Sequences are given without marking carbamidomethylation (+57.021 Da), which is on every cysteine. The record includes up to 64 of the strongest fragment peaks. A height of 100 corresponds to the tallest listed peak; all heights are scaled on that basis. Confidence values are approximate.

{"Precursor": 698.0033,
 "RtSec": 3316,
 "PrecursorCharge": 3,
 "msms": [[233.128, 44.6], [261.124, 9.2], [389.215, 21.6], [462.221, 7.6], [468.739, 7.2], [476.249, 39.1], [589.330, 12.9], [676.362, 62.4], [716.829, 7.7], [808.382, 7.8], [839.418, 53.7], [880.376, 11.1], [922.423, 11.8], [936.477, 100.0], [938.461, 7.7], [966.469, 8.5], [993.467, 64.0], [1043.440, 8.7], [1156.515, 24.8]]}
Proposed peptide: LGLEEHENAYPYSLSGGQK
Reliability: 99%
PTMs: none | Elemental formula: C92H138N24O32 | Error: -1.4 ppm | Share of listed intensity explained: 90% | Bonds covered: 9 of 18 | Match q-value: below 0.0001 | Protein match: Amino acid ABC transporter ATP-binding protein (IGS65_002405, A0AAX1K3Q5) | Taxon: Streptococcus mutans | Order not shown by the fragments: L1-E7, G16-K19
Ions assigned: 389.215 = y(4), 476.249 = y(5), 589.330 = y(6), 676.362 = y(7), 839.418 = y(8), 936.477 = y(9), 468.739 = y(9)(2+), 808.382 = b(7), 922.423 = b(8), 993.467 = b(9), 1156.515 = b(10), 233.128 = internal YP-CO, 261.124 = internal YP

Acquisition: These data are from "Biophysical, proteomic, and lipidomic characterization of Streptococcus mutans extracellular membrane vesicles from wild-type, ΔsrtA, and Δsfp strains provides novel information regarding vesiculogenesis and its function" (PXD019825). Sample: Streptococcus mutans serotype C. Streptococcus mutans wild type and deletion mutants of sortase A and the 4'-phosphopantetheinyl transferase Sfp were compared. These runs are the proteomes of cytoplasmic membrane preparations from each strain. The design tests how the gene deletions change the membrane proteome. Sample conditions: material: cytoplasmic membrane; medium: Terleckyj defined medium; genotype: sfp deletion. The peptides result from digestion with trypsin. MS used: Q Exactive HF.